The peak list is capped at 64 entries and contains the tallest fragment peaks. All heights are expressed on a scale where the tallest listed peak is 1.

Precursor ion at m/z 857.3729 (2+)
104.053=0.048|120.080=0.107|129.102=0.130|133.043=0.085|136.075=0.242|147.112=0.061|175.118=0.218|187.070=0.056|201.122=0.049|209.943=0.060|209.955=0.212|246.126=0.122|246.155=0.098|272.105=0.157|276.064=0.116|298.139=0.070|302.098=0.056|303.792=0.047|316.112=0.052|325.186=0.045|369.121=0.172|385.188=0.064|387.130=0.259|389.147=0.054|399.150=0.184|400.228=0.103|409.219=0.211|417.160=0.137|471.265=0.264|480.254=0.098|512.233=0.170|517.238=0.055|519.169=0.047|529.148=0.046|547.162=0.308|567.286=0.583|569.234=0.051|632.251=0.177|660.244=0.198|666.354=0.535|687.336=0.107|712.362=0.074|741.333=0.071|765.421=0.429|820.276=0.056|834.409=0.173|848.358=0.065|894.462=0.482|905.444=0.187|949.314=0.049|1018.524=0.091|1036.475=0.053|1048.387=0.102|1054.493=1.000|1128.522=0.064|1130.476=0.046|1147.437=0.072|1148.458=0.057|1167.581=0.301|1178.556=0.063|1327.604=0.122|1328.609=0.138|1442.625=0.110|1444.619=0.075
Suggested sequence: C[Pyro-carbamidomethyl]KDC[Carbamidomethyl]LC[Carbamidomethyl]EVVSAYAR [75%]
Precursor neutral mass: 1712.731 Da
Marked peaks: 133.043 C(cam) immonium; 136.075 Y immonium; 175.118 y1; 246.155 y2; 272.105 b2; 276.064 int(DC[Carbamidomethyl]); 369.121 b3-H2O; 387.130 b3; 389.147 int(DC[Carbamidomethyl]L); 409.219 y3; 480.254 y4; 517.238 int(KDC[Carbamidomethyl]L); 519.169 a4; 529.148 b4-H2O; 547.162 b4; 567.286 y5; 632.251 a5; 660.244 b5; 666.354 y6; 765.421 y7; 820.276 b6; 848.358 prec-H2O(2+); 894.462 y8; 949.314 b7; 1036.475 y9-H2O; 1048.387 b8; 1054.493 y9; 1167.581 y10; 1327.604 y11; 1328.609 y11+i; 1442.625 y12

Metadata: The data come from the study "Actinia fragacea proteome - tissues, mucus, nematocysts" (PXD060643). Organism(s): Actinia fragacea. Conditions of this sample: extract: SDT buffer protein extract, trypsin digest. The proteins had been digested by trypsin. Measured on Q Exactive HF (HCD).